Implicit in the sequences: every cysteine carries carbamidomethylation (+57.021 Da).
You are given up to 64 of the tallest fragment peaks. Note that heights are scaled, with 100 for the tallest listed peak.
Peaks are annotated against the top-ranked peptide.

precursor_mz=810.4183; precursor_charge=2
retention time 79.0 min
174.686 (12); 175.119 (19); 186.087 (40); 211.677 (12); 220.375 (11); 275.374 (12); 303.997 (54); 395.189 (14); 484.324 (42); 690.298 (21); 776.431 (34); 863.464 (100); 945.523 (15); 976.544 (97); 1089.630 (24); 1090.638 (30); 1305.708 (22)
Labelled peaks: 175.119 y1 +R, 484.324 y4 +PVI, 776.431 y6 +YE, 863.464 y7 +S, 976.544 y8 +L, 1089.630 y9 +I, 1305.708 y11 +DT, 186.087 b2 +GQ, 1090.638 y9 iso1
Candidate peptides:
#1 GQEDTILSYEPVIR (0.99)
Modifications: none
Calculated monoisotopic mass: 1618.8203 Da
Matched intensity: 73%
Protein match: Disks large homolog 3 isoform X4 (dlg3, A0A8M9QGS1)
Taxon: Danio rerio
Residues the ladder does not order: G1-Q2, D4-T5, Y9-E10, P11-I13

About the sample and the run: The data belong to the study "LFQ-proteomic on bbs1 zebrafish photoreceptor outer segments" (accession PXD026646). The sample under study is from Danio rerio. Experimental condition: material: photoreceptor outer segments (retina); genotype: bbs1 knockout; time: adult, 5 months; extract: sucrose gradient enriched outer segments. Peptides were produced with trypsin as the protease. Instrument and fragmentation method: Q Exactive HF, HCD.